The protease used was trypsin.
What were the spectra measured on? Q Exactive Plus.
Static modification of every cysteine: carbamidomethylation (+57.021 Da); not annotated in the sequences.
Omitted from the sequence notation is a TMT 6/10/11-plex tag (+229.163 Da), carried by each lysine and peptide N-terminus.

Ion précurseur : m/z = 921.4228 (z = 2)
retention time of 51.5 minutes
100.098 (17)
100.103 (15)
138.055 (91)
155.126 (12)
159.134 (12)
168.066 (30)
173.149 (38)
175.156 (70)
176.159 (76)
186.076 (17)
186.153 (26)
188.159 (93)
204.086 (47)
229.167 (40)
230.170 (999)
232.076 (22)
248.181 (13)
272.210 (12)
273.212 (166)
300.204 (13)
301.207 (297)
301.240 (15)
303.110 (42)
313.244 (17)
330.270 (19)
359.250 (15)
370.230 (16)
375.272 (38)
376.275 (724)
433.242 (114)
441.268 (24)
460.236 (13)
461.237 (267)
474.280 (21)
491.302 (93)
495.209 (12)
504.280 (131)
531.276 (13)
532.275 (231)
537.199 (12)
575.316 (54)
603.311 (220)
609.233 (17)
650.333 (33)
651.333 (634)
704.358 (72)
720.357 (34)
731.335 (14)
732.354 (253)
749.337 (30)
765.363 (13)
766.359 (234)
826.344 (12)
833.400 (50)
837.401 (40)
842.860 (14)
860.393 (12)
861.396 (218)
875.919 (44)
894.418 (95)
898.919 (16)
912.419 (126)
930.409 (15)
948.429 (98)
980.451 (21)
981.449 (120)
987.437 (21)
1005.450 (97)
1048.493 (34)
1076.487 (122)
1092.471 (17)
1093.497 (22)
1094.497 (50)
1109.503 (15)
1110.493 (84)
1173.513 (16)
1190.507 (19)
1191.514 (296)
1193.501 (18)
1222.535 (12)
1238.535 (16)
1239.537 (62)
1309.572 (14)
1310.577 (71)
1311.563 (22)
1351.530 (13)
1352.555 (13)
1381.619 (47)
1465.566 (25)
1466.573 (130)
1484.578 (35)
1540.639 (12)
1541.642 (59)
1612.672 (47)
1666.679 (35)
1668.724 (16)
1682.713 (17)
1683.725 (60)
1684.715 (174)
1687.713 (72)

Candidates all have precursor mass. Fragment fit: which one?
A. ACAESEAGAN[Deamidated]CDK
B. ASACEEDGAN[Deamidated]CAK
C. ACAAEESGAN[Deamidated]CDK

The answer is C, ACAAEESGAN[Deamidated]CDK. A count of matched b and y ions gives 19 for A, 5 for B and 23 for C.

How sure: 0.99
Annotated peaks: y1 +K 376.275, y2 +D 491.302, y3 +C 651.333, y4 +N[Deamidated] 766.359, y5 +A 837.401, y6 +G 894.418, y7 +S 981.449, y8 +E 1110.493, y9 +E 1239.537, y10 +A 1310.577, y11 +A 1381.619, y12 +C 1541.642, b1 +A 301.207, b2 +C 461.237, b3 +A 532.275, b4 +A 603.311, b5 +E 732.354, b6 +E 861.396, b7 +S 948.429, b8 +G 1005.450, b9 +A 1076.487, b10 +N[Deamidated] 1191.514, b12 +CD 1466.573, y1-NH3 359.250, y2-NH3 474.280, y4-NH3 749.337, b8-H2O 987.437, b10-H2O 1173.513, a1 273.212, a2 433.242, a3 504.280, a4 575.316, a5 704.358, a6 833.400, a9 1048.493, precursor-H2O++ 912.419, CA internal 232.076, CAA internal 303.110, tag ion 230.170